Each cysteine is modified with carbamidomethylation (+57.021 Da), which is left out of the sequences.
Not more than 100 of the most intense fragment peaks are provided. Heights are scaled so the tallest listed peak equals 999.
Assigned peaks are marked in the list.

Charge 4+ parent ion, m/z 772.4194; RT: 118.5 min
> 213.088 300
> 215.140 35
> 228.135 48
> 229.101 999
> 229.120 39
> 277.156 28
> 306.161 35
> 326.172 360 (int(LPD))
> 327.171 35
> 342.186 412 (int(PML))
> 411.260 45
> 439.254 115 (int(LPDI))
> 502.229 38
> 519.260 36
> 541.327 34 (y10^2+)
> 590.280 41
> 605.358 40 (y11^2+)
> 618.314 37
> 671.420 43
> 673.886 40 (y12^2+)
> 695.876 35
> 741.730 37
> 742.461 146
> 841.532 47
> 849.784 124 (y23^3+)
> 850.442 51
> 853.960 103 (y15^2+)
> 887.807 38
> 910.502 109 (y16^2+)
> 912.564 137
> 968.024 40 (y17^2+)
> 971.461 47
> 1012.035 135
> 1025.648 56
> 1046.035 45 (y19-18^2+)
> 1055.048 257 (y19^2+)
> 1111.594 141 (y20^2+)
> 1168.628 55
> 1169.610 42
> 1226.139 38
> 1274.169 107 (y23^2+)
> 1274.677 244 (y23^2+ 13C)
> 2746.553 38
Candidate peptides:
  VVPMLPDILSSDLCSLHQGVDRPVIAVR 90%
Modifications: only the fixed ones; Monoisotopic mass: 3085.6416 Da; Mass error: +2.2 ppm; Protein match: Ribonuclease R (rnr, A1B5Z3); Neutral mass: 3085.648 Da

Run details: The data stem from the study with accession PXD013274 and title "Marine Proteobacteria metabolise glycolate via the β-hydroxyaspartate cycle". The sample derives from Paracoccus denitrificans PD1222. Recorded for this sample: strain: PD1222; material: cells; time: mid-exponential phase; extract: SDS lysate, tryptic peptides (SP3). Digestion enzyme: trypsin. Instrument = Q Exactive.